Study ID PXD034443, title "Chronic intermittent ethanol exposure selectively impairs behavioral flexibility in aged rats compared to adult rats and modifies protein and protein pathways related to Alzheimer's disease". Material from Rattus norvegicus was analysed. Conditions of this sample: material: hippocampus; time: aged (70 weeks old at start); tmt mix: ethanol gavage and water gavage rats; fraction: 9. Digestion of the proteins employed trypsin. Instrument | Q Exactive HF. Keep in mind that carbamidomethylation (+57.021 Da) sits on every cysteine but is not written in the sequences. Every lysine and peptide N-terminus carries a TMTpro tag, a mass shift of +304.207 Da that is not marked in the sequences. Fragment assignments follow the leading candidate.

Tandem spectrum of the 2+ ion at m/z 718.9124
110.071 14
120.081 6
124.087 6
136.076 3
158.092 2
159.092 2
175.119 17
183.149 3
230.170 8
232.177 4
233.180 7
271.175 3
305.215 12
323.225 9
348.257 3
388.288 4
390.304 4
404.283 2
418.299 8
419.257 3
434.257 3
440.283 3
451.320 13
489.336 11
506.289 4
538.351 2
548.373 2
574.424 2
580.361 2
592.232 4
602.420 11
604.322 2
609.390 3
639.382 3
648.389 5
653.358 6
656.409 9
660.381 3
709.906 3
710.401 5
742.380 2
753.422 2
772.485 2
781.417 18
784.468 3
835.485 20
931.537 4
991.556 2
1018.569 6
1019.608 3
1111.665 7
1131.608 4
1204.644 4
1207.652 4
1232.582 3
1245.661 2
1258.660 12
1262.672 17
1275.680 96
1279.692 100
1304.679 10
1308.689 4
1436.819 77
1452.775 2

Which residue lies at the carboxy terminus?
Arginine, written R.

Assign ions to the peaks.
ion	m/z
precursor	1436.819
b4	781.417
y1	175.119
cleaved tag	305.215
y6	656.409
immonium F	120.081
y9	1018.569
b3	653.358
precursor-NH3^2	710.401
b8-H2O	1131.608
b2	506.289
y8	931.537
b1	419.257
y6-NH3	639.382
precursor-H2O^2	709.906
y2-NH3	271.175
y7	784.468
a4	753.422
b6	991.556
y1-NH3	158.092

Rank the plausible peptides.
NSFQPISALR [0.99]
Probably co-isolated: IAIPEASK (2+), giving y1 451.320, b2 489.336, y2 538.351, b3 602.420, y3 609.390, y5 835.485, y7 1019.608